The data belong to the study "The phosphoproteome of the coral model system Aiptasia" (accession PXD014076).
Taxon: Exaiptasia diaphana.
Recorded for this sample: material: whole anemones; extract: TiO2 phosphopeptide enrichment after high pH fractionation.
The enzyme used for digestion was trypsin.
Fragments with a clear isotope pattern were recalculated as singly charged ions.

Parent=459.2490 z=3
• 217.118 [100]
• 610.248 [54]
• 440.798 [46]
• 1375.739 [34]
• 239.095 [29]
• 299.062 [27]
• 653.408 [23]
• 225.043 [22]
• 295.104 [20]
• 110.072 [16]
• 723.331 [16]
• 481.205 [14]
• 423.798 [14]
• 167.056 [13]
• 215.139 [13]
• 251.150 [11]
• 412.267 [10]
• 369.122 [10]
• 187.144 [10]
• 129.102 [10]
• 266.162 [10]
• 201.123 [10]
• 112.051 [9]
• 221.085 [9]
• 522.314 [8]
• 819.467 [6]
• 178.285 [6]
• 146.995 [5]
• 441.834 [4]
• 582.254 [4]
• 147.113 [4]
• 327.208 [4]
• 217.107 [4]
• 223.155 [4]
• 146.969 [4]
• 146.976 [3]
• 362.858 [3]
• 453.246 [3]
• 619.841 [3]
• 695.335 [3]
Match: HLDDEILQHKK [0.99]
Formula: C60H98N18O19
Explained intensity: 37%
Bond coverage: 7 of 10
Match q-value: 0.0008
Identified fragments: 110.07 = imm. H | 129.10 = y1-H2O | 147.11 = y1 | 223.16 = a2 | 251.15 = b2 | 327.21 = y5 2+ | 412.27 = y3 | 453.25 = precursor-H2O 3+ | 481.21 = b4 | 522.31 = y4-H2O | 582.25 = a5 | 610.25 = b5 | 619.84 = y10 2+ | 653.41 = y5 | 695.34 = a6 | 723.33 = b6 | 1375.74 = precursor